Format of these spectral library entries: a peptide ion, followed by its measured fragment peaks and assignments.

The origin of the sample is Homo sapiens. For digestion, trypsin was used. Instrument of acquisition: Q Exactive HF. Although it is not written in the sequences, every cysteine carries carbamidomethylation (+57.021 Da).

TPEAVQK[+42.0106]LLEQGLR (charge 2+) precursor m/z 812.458
<peak mz="120.08" i="175"/>
<peak mz="126.09" i="140"/> = imm(K(ac)-NH3)
<peak mz="129.10" i="270"/>
<peak mz="133.09" i="144"/>
<peak mz="135.24" i="100"/>
<peak mz="136.08" i="166"/>
<peak mz="171.11" i="289"/> = a2
<peak mz="175.12" i="186"/> = y1
<peak mz="185.16" i="113"/>
<peak mz="199.11" i="445"/> = b2
<peak mz="212.42" i="525"/>
<peak mz="212.45" i="281"/>
<peak mz="220.89" i="99"/>
<peak mz="227.10" i="238"/> = int(PE)
<peak mz="248.02" i="115"/>
<peak mz="282.14" i="117"/>
<peak mz="298.14" i="338"/> = int(PEA)
<peak mz="299.17" i="144"/> = int(QK[+42.0106])
<peak mz="310.14" i="180"/> = b3-H2O
<peak mz="317.87" i="114"/>
<peak mz="328.15" i="422"/> = b3
<peak mz="399.19" i="580"/> = b4
<peak mz="470.26" i="160"/>
<peak mz="471.26" i="122"/>
<peak mz="473.28" i="305"/> = y4
<peak mz="480.24" i="216"/> = b5-H2O
<peak mz="498.25" i="260"/> = b5
<peak mz="504.28" i="129"/>
<peak mz="515.28" i="142"/>
<peak mz="554.83" i="150"/> = y9-H2O 2+
<peak mz="602.33" i="360"/> = y5
<peak mz="715.41" i="515"/> = y6
<peak mz="726.54" i="126"/>
<peak mz="762.44" i="147"/>
<peak mz="828.49" i="499"/> = y7
<peak mz="998.60" i="577"/> = y8
<peak mz="1109.64" i="280"/> = y9-NH3
<peak mz="1126.66" i="1000"/> = y9
<peak mz="1225.72" i="464"/> = y10
<peak mz="1296.76" i="313"/> = y11
<peak mz="1425.79" i="157"/> = y12
ID confidence: almost certain, 99%

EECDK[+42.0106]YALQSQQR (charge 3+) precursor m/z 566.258
<peak mz="119.05" i="132"/>
<peak mz="120.08" i="767"/>
<peak mz="126.09" i="801"/> = imm(K(ac)-NH3)
<peak mz="129.10" i="431"/>
<peak mz="136.08" i="1000"/> = imm(Y)
<peak mz="141.07" i="158"/>
<peak mz="157.60" i="184"/>
<peak mz="159.08" i="249"/>
<peak mz="171.66" i="133"/>
<peak mz="175.12" i="303"/> = y1
<peak mz="192.58" i="154"/>
<peak mz="212.46" i="855"/>
<peak mz="286.14" i="263"/> = int(DK[+42.0106])
<peak mz="323.12" i="135"/>
<peak mz="385.82" i="127"/>
<peak mz="431.24" i="254"/> = y3
<peak mz="446.17" i="261"/> = int(CDK[+42.0106])
<peak mz="516.14" i="238"/> = b4-H2O
<peak mz="518.27" i="720"/> = y4
<peak mz="538.56" i="148"/>
<peak mz="559.14" i="155"/>
<peak mz="559.29" i="156"/>
<peak mz="620.49" i="162"/>
<peak mz="621.66" i="209"/>
<peak mz="629.30" i="409"/> = y5-NH3
<peak mz="644.83" i="315"/>
<peak mz="646.32" i="923"/> = y5
<peak mz="661.55" i="182"/>
<peak mz="704.26" i="200"/> = b5
<peak mz="724.36" i="161"/>
<peak mz="759.41" i="322"/> = y6
<peak mz="865.14" i="151"/>
<peak mz="1215.29" i="182"/>
ID confidence: almost certain, 98%